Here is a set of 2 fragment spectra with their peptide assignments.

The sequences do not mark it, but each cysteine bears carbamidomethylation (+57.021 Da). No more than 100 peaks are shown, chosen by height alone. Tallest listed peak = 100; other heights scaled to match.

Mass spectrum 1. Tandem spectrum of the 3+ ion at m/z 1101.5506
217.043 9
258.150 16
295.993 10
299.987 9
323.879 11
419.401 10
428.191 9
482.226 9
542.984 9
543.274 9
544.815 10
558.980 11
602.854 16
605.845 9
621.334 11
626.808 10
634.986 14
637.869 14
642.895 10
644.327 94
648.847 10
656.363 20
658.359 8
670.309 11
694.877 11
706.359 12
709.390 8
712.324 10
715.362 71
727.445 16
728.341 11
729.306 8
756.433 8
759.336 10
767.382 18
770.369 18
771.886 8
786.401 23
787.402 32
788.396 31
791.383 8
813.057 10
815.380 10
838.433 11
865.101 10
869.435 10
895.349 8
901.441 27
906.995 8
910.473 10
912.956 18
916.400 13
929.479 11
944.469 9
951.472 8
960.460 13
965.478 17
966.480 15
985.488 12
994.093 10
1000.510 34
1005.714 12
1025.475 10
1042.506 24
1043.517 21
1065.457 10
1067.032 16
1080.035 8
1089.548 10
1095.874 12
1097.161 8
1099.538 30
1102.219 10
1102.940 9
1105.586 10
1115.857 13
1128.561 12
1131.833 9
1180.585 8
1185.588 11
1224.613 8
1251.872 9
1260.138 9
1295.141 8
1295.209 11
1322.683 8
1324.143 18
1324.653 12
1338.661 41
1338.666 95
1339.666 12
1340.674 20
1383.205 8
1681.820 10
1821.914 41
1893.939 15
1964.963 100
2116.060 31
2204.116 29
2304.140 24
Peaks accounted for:
644.327  y(6)
715.362  y(7) +A
786.401  y(8) +A
985.488  y(11) +GAA
1042.506  y(12) +G
1099.538  y(13) +G
1338.666  y(16) +PAA
1324.143  y(33)^2
543.274  b(5)
656.363  b(6) +I
787.402  b(7) +M
901.441  b(8) +N
1000.510  b(9) +V
1128.561  b(11) +GA
1185.588  b(12) +G
1893.939  b(22)
1964.963  b(23) +A
2204.116  b(26) +PAA
258.150  y(2)-H2O
910.473  y(10)-H2O
1025.475  y(12)-NH3
767.382  y(19)-H2O^2
965.478  y(24)-NH3^2
770.369  b(7)-NH3
1224.613  b(13)-H2O
1338.661  b(15)-H2O
2116.060  b(25)-NH3
1095.874  parent-NH3^3
1043.517  y(12) iso1
1324.653  y(33)^2 iso1
1339.666  y(16) iso1
Potential peptides:
* NVTDLIMNVGAGGGGGAPVAAAAPAAGGGAAAAPAAEEK 0.90
Molecular formula: C139H228N42O49S; Monoisotopic mass: 3301.6361 Da; Error: -1.9 ppm

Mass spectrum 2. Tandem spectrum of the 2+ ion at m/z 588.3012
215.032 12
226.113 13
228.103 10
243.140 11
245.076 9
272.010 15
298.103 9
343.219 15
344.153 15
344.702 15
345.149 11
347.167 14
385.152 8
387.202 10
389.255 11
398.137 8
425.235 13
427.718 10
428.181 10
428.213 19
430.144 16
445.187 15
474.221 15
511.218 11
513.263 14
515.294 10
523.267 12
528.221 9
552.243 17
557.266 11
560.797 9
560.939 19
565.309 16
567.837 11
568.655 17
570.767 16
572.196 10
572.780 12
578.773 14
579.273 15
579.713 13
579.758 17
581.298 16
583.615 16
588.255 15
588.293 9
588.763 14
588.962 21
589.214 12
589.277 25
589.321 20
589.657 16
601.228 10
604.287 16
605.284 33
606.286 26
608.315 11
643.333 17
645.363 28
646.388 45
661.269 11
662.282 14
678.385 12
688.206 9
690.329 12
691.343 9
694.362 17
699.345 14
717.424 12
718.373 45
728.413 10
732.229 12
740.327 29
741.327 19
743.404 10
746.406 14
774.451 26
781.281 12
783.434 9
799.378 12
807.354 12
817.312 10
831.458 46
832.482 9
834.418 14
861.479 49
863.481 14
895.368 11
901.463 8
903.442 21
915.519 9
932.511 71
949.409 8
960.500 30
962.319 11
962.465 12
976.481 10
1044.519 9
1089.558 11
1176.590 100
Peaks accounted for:
389.255  y(3) +LTR
646.388  y(6) +LSG
717.424  y(7) +A
774.451  y(8) +G
861.479  y(9) +S
932.511  y(10) +A
515.294  y(5)-H2O
1044.519  y(11)-NH3
298.103  b(3)-NH3
Potential peptides:
* NEASGALSGLTR 0.90
Molecular formula: C47H82N16O19; Monoisotopic mass: 1174.5942 Da; Error: -5.4 ppm

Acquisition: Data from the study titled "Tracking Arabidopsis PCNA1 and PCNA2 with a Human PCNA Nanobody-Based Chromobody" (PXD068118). The analysed material came from Arabidopsis thaliana. Experimental condition: material: flower buds; genotype: pPCNA1-PCNA1-TagRFP expressing; treatment: pull-down with RFP-Trap; extract: formaldehyde cross-linked RFP-Trap immunoprecipitate. Digestion was done with trypsin. The data come from timsTOF Pro 2.